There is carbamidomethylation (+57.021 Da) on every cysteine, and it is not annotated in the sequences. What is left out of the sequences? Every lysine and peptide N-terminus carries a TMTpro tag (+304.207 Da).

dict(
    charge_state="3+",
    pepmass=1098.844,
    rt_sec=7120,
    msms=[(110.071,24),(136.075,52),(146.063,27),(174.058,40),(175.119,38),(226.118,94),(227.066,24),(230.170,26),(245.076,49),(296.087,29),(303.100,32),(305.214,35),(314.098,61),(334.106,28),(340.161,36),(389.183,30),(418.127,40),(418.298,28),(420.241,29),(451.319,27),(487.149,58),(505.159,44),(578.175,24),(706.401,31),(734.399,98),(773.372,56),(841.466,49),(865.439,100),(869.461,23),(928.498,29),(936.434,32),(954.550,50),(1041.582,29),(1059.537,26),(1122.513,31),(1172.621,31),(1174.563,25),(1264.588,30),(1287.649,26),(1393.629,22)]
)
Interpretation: DVSGAMPDSYSPQYVEAAWYPWWER (0.90)
Molecular formula: C147[13C]7H209N33[15N]2O44S
Bonds covered: 9 of 24
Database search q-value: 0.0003
Protein match: Valine--tRNA ligase (Vars1, Q9Z1Q9)
Protein positions: 290-314
Protein's organism: Mus musculus
Fragment assignments: 136.075 is immonium Y | 175.119 is y1 | 305.214 is tag ion | 389.183 is internal PQY | 420.241 is b1 | 706.401 is a5 | 734.399 is b5 | 773.372 is y5 | 865.439 is b6 | 936.434 is y6 | 1122.513 is y7 | 1264.588 is y9 | 1393.629 is y10

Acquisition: The specimen is from Mus musculus. Sample details: material: chondrocytes; extract: total protein (unenriched); fraction: 01. The digest was prepared with trypsin. The instrument in this experiment was Orbitrap Fusion Lumos.